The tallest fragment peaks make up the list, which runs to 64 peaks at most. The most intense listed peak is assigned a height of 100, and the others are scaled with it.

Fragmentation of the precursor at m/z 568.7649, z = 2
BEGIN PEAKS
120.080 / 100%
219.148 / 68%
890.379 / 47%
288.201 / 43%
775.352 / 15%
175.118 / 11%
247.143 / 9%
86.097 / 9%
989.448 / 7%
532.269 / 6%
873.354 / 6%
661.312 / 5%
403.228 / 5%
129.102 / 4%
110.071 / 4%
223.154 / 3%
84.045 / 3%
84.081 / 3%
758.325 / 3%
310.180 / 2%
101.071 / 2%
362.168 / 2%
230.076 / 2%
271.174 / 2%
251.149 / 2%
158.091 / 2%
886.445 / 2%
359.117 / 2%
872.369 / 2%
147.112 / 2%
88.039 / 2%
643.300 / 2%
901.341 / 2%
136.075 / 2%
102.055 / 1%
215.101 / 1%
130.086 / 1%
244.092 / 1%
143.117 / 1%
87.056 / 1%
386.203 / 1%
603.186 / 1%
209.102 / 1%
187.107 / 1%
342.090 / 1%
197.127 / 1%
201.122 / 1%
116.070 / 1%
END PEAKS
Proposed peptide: FVDNEEDLR (very high)
PTMs: none | Formula: C48H73N13O19 | Precursor error: +0.6 ppm | Intensity explained: 90% | Backbone bonds with an ion: 8 of 8 | Protein: Acetyl-coa carboxylase (ACC1, B7G7S4) | Order not shown by the fragments: none
Annotation: immonium E-H2O (84.045); immonium L/I (86.097); immonium N (87.056); immonium D (88.039); immonium E (102.055); immonium F (120.080); y1-NH3 (158.091); y1 (175.118); int VD-CO (187.107); int VD (215.101); a2 (219.148); int DN (230.076); int NE (244.092); b2 (247.143); y2-NH3 (271.174); y2 (288.201); int DNE (359.117); b3 (362.168); y3-NH3 (386.203); y3 (403.228); y4 (532.269); y5-H2O (643.300); y5 (661.312); y6-NH3 (758.325); y6 (775.352); y7-H2O (872.369); y7-NH3 (873.354); y7 (890.379); y8 (989.448)

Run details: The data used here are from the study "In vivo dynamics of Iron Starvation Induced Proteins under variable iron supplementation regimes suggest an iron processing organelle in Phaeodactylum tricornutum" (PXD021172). Derived from Phaeodactylum tricornutum. Conditions of this sample: material: cells. Enzyme used for proteolysis: trypsin. MS instrument: Q Exactive Plus.